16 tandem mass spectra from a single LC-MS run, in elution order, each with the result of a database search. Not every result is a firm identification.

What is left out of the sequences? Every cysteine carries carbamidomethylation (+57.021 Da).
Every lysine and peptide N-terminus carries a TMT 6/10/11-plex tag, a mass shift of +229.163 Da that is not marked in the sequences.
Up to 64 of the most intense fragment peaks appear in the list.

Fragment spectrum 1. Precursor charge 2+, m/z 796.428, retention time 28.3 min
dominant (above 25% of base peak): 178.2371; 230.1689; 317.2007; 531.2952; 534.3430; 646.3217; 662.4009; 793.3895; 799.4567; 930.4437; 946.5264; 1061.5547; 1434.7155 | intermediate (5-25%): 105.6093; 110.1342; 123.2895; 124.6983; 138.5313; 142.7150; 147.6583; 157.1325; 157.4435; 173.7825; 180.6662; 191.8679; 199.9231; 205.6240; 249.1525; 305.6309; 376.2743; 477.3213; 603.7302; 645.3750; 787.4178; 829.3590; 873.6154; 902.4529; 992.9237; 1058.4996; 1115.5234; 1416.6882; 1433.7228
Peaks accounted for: intact tag 230.1689 | b1 317.2007 | y1 376.2743 | y2 477.3213 | b3 531.2952 | y3 534.3430 | y4-NH3 645.3750 | b4 646.3217 | y4 662.4009 | parent-H2O²⁺ 787.4178 | b5 793.3895 | y5 799.4567 | a6 902.4529 | b6 930.4437 | y6 946.5264 | b7 1058.4996 | y7 1061.5547 | b8 1115.5234
Candidate: SVDDFHQGTK
Certainty: 0.99

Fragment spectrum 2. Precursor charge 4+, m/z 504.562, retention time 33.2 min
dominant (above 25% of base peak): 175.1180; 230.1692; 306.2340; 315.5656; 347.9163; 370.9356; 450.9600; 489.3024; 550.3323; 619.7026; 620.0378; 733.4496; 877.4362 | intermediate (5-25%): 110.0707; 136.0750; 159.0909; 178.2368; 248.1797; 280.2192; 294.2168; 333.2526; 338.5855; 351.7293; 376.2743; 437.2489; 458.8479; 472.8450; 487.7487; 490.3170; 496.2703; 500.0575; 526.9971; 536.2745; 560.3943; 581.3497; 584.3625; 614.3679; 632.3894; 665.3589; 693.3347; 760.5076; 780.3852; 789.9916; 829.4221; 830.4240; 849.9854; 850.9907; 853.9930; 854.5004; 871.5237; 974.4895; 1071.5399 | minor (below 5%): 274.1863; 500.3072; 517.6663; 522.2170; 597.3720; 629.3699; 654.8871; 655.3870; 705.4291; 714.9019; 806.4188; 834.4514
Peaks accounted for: imm(Y) 136.0750 | y1 175.1180 | intact tag 230.1692 | y2 274.1863 | b1²⁺ 294.2168 | b2³⁺ 315.5656 | b3³⁺ 347.9163 | y3 437.2489 | b6³⁺ 450.9600 | b2²⁺ 472.8450 | y8²⁺ 487.7487 | b7³⁺ 489.3024 | parent-H2O⁴⁺ 500.0575 | parent-NH3⁴⁺ 500.3072 | internal-PPPDD 522.2170 | b8³⁺ 526.9971 | y9²⁺ 536.2745 | y4 550.3323 | b9³⁺ 581.3497 | b10³⁺ 614.3679 | y5 665.3589 | y10²⁺ 714.9019 | b7²⁺ 733.4496 | y6 780.3852 | b8²⁺ 789.9916 | b9²⁺ 871.5237 | y7 877.4362 | y8 974.4895 | y9 1071.5399
Candidate: KKPPPDDIYVR
Certainty: 0.99

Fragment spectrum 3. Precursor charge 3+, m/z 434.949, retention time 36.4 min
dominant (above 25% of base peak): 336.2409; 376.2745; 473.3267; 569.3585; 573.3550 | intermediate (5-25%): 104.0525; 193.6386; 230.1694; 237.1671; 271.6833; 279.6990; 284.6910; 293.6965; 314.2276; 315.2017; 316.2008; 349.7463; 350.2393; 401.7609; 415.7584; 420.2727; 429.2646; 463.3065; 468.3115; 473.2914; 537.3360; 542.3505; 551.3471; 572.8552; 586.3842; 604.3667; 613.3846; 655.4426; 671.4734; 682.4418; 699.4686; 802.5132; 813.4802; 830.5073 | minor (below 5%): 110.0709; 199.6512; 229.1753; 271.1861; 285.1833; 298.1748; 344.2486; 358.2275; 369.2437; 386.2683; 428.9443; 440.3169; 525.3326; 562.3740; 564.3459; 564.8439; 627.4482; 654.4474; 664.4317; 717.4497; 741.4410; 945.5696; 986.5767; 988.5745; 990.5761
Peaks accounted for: imm(M) 104.0525 | b1²⁺ 193.6386 | intact tag 230.1694 | y2²⁺ 237.1671 | b3-H2O²⁺ 284.6910 | b3-NH3²⁺ 285.1833 | b3²⁺ 293.6965 | b4²⁺ 350.2393 | y1 376.2745 | b1 386.2683 | b5²⁺ 415.7584 | parent-H2O³⁺ 428.9443 | b2-NH3 468.3115 | y2 473.3267 | b3-NH3 569.3585 | b3 586.3842 | y3 604.3667 | a4 671.4734 | b4-NH3 682.4418 | b4 699.4686 | y4 717.4497 | a5 802.5132 | b5-NH3 813.4802 | b5 830.5073
Candidate: RVTIMPK
Certainty: 0.70
Close rivals: something unlisted 0.30

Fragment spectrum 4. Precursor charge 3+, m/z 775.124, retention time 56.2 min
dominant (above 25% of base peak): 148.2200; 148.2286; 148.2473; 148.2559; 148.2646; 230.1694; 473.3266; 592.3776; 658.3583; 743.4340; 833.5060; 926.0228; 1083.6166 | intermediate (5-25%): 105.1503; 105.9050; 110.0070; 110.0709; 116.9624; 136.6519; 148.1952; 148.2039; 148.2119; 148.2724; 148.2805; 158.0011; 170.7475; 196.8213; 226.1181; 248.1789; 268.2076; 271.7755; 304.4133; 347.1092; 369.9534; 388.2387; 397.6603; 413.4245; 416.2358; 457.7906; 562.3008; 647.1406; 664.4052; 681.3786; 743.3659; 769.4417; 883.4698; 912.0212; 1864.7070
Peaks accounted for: intact tag 230.1694 | a2 388.2387 | b2 416.2358 | y2 473.3266 | y6²⁺ 592.3776 | b4 658.3583 | y8²⁺ 664.4052 | parent-NH3³⁺ 769.4417 | y11²⁺ 833.5060 | b6 883.4698 | b13²⁺ 926.0228
Candidate: GELEPQLGSPQQKPK
Certainty: 0.90

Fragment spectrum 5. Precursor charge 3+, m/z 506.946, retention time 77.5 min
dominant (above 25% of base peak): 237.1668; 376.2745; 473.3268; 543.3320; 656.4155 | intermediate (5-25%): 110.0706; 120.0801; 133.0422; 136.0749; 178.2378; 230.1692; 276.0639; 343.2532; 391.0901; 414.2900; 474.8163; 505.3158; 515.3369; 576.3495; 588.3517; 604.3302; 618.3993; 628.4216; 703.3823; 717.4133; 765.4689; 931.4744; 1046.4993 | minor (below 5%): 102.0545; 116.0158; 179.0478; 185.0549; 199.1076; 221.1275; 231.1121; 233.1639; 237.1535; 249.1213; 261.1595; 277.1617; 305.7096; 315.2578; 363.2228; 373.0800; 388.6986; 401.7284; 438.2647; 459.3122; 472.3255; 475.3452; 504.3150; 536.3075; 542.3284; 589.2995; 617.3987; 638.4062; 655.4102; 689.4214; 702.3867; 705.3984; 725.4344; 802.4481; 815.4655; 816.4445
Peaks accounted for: imm(E) 102.0545 | imm(C(cam)) 133.0422 | intact tag 230.1692 | y2²⁺ 237.1668 | y1 376.2745 | y2 473.3268 | b7 1046.4993
Candidate: SPELCETPK
Certainty: 0.70
Close rivals: something unlisted 0.30

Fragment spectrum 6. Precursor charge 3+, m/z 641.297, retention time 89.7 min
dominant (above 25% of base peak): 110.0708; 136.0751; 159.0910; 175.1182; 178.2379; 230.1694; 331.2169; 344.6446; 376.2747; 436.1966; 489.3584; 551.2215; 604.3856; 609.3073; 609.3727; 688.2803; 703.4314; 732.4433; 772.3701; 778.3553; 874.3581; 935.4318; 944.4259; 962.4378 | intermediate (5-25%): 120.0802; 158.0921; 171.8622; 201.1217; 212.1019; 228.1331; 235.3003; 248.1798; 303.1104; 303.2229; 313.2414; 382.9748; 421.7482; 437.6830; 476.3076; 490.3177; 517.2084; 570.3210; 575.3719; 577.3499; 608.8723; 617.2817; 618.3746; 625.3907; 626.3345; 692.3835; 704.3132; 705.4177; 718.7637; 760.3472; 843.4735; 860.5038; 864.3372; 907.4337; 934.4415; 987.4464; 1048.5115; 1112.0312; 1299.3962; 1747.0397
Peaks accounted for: imm(H) 110.0708 | imm(Y) 136.0751 | y1-NH3 158.0921 | imm(W) 159.0910 | y1 175.1182 | intact tag 230.1694 | y5²⁺ 344.6446 | y3 436.1966 | y6²⁺ 437.6830 | y4 551.2215 | b3 609.3073 | y5 688.2803 | b4 772.3701 | y6 874.3581 | a5 907.4337 | b5 935.4318 | y7 987.4464 | b6 1048.5115
Candidate: YTDYYIWHDCTR
Certainty: 0.98

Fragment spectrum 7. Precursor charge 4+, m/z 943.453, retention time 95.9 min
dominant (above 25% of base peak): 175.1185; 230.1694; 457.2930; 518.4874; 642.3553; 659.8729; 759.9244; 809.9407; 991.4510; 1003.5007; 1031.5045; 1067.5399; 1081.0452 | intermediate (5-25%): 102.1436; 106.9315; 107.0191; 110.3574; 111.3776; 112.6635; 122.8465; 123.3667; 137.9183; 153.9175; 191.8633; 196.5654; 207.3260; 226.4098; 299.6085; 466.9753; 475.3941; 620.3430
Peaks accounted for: y1 175.1185 | intact tag 230.1694 | b3 457.2930 | y5 642.3553 | b8²⁺ 659.8729 | y8 991.4510 | b15²⁺ 1031.5045 | b16²⁺ 1081.0452
Candidate: AGVYPEKDQAENEDGVQENTFSM(+15.99)DPQLER
Certainty: 0.90

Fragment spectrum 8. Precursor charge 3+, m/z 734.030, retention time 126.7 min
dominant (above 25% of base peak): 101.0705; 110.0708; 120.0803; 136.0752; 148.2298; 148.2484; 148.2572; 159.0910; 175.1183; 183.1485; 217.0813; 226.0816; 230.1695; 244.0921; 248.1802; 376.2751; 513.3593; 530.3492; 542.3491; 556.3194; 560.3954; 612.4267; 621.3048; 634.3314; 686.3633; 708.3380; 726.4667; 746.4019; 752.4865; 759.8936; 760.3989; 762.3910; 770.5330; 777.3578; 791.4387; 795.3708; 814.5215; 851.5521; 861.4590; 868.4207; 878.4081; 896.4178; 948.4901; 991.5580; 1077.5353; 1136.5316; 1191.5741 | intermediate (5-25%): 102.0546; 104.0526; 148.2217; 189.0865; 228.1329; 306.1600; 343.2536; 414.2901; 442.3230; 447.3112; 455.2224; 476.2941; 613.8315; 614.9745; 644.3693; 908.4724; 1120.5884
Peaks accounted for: imm(Q) 101.0705 | imm(E) 102.0546 | imm(M) 104.0526 | imm(F) 120.0803 | y1 175.1183 | intact tag 230.1695 | y2 306.1600 | b3 621.3048 | y5 634.3314 | b4 708.3380 | y6 762.3910 | b5-H2O 777.3578 | b5 795.3708 | y7 861.4590 | a6 868.4207 | b6-H2O 878.4081 | b6 896.4178 | y8 948.4901 | y9 1077.5353 | y10 1191.5741
Candidate: EFDSSTLNESVQNTIMR
Certainty: 0.99

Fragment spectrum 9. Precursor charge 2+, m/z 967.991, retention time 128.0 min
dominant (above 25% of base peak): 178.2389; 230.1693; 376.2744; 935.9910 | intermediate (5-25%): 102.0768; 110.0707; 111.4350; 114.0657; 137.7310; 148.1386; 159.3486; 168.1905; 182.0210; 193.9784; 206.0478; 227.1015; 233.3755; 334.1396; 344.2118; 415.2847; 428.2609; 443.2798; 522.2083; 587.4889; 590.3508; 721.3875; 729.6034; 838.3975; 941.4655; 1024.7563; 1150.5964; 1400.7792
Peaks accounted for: intact tag 230.1693 | b1 344.2118 | y1 376.2744 | a2 415.2847 | b2 443.2798 | b3 590.3508 | b4 721.3875 | parent-CH4SO²⁺ 935.9910 | b6 941.4655 | b8-H2O 1150.5964
Candidate: NVFMGYLNM(+15.99)EDK
Certainty: 0.99

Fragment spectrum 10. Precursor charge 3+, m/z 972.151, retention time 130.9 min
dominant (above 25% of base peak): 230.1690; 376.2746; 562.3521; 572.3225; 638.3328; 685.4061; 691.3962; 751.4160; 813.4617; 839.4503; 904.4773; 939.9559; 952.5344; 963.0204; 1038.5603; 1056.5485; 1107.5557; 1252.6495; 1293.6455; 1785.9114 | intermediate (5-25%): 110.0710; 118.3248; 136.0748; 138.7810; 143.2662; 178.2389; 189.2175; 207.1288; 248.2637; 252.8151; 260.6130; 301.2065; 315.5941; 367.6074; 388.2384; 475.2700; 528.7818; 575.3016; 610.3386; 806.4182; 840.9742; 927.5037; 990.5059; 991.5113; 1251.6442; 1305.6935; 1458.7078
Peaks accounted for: imm(Y) 136.0748 | intact tag 230.1690 | b1 301.2065 | y1 376.2746 | b4 572.3225 | b5 685.4061 | b6 813.4617 | b7 927.5037 | b8 1056.5485 | y7 1107.5557 | y9 1293.6455 | b12 1458.7078
Candidate: AEAALQNESLSDYSVDDECLVK
Certainty: 0.90

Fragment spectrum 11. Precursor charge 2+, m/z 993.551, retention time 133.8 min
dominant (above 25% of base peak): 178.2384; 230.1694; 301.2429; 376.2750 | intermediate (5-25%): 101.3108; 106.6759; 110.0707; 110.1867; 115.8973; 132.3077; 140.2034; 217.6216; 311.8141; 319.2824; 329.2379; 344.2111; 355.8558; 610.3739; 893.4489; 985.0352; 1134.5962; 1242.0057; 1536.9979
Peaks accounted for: intact tag 230.1694 | a1 301.2429 | b1 329.2379 | y1 376.2750 | y3 610.3739 | b6 893.4489 | parent-NH3²⁺ 985.0352 | b8 1134.5962
Candidate: VENFSSIQELYAK
Certainty: 0.90

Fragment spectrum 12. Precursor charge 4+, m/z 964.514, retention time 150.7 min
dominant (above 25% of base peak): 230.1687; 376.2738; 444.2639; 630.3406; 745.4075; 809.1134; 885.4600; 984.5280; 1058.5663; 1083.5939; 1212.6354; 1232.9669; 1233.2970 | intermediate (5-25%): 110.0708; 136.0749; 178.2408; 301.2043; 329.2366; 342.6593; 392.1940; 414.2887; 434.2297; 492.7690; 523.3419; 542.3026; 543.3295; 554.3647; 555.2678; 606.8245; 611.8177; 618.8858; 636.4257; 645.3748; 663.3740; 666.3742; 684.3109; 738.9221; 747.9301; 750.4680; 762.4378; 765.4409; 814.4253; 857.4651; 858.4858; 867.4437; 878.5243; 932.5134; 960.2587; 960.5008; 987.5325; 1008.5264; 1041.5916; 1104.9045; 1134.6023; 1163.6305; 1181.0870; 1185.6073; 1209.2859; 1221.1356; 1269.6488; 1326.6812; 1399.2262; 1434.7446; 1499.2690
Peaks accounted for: intact tag 230.1687 | b1 301.2043 | y1 376.2738 | b2 414.2887 | y2 523.3419 | b3 543.3295 | y5²⁺ 554.3647 | y6²⁺ 618.8858 | y3 636.4257 | y8-H2O²⁺ 738.9221 | b5 745.4075 | y8²⁺ 747.9301 | y4 750.4680 | y14³⁺ 809.1134 | b6 858.4858 | parent-NH3⁴⁺ 960.2587 | parent-NH3⁴⁺+i 960.5008 | b7 987.5325 | b15²⁺ 1008.5264 | b8 1058.5663 | y23³⁺ 1104.9045 | y13²⁺ 1163.6305 | b18²⁺ 1181.0870 | y25³⁺ 1185.6073 | y16-NH3²⁺ 1326.6812 | y18²⁺ 1399.2262 | y19²⁺ 1434.7446 | y20²⁺ 1499.2690
Candidate: ALEMAIEAGAEDVKETEDEEEKNIFK
Certainty: 0.99

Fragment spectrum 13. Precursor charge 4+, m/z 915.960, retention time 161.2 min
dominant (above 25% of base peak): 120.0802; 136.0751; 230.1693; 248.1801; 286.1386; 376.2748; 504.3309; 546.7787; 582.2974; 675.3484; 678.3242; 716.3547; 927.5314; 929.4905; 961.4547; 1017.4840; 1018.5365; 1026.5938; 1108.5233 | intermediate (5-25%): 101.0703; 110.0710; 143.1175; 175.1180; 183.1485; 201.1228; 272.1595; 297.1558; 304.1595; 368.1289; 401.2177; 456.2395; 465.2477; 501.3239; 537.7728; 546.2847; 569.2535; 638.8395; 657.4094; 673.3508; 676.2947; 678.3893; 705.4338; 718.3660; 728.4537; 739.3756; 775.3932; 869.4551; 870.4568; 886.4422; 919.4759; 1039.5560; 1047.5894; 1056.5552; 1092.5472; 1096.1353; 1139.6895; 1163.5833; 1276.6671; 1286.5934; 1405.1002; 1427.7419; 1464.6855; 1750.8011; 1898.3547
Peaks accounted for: imm(Q) 101.0703 | imm(F) 120.0802 | imm(Y) 136.0751 | y1 175.1180 | intact tag 230.1693 | internal-ALS 272.1595 | y2 304.1595 | y4 546.2847 | y6 718.3660 | y7 775.3932 | b7 929.4905 | y9 961.4547 | b8 1092.5472 | y10 1108.5233 | b9 1163.5833 | b10 1276.6671 | y14 1464.6855 | y18 1750.8011
Candidate: GLNEGTQYALSVTALYASGAGDALFGEGATLEER
Certainty: 0.90

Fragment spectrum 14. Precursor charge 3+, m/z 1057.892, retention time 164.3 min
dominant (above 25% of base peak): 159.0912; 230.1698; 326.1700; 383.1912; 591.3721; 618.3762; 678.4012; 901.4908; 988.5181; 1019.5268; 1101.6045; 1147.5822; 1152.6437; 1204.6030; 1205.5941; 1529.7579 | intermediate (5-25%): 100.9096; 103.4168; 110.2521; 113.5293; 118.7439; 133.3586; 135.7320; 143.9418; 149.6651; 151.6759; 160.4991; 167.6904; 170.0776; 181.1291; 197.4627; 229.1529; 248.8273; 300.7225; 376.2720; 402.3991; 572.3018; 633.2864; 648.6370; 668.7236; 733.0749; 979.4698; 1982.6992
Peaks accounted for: imm(W) 159.0912 | intact tag 230.1698 | internal-PLD 326.1700 | y1 376.2720 | internal-GPLD 383.1912 | b3 591.3721 | y3 618.3762 | b4 678.4012 | y6 901.4908 | y7 988.5181 | b7 1019.5268 | y8 1101.6045 | b8 1147.5822 | b9 1204.6030 | b9+i 1205.5941 | b12 1529.7579
Candidate: FTLSPEDQGPLDIEWLLSPADNQK
Certainty: 0.90

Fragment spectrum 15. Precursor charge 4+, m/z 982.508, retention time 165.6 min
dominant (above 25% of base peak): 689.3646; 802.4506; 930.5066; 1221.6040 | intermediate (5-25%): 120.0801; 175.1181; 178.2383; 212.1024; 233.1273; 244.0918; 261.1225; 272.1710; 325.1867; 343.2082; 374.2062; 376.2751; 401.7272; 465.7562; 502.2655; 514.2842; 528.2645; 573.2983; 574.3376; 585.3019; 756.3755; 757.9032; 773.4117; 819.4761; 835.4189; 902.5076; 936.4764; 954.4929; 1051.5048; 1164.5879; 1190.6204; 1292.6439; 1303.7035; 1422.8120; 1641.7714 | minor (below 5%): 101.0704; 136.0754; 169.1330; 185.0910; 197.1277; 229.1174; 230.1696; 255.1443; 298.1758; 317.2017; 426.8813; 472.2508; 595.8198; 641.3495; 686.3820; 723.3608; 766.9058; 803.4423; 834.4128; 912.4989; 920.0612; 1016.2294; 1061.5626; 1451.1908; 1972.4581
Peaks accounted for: imm(Q) 101.0704 | imm(F) 120.0801 | imm(Y) 136.0754 | internal-PV-CO 169.1330 | y1 175.1181 | internal-PV 197.1277 | internal-DL 229.1174 | intact tag 230.1696 | internal-PY-CO 233.1273 | y2-NH3 255.1443 | internal-PY 261.1225 | y2 272.1710 | internal-PVT 298.1758 | b1 317.2017 | y3 343.2082 | internal-PYL 374.2062 | y4 472.2508 | internal-LQPY 502.2655 | internal-PVTTE 528.2645 | y5 573.2983 | b4 574.3376 | internal-PVTTEI 641.3495 | y6 686.3820 | b5 689.3646 | y7 773.4117 | b6 802.4506 | b6+i 803.4423 | a7 902.5076 | b7-H2O 912.4989 | b7 930.5066 | y8 936.4764 | y9 1051.5048 | y10 1164.5879 | b9 1190.6204 | y11 1221.6040 | y12 1292.6439 | b10 1303.7035 | y15 1641.7714
Candidate: SVASDLQPYLQTLPVTTEIDSFAGIDYSLTEAPR
Certainty: 0.99

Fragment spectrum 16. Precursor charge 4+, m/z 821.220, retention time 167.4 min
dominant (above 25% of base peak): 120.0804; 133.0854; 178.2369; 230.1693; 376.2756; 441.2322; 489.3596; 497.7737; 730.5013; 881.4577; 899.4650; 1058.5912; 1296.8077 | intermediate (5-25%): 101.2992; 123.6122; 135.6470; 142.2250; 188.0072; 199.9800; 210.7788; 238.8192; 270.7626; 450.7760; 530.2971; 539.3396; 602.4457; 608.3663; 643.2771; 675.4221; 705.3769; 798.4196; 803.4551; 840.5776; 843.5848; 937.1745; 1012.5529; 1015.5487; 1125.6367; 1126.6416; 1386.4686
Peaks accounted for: imm(F) 120.0804 | intact tag 230.1693 | y1 376.2756 | y2 489.3596 | y3 602.4457 | y5 730.5013 | b6 798.4196 | y6 843.5848 | b7-H2O 881.4577 | b7 899.4650 | b8 1012.5529 | b9 1125.6367 | b9+i 1126.6416 | y10 1296.8077
Candidate: DIPDGATILVGGFGLCGIPENLIGALLK
Certainty: 0.90

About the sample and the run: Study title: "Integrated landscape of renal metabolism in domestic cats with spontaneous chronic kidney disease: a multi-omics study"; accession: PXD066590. Taxon: Felis catus. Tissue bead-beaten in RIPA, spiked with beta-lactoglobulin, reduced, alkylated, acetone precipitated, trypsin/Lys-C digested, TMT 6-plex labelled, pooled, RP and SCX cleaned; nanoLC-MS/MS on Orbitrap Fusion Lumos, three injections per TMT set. enzyme=trypsin. Instrument of acquisition: Orbitrap Fusion Lumos.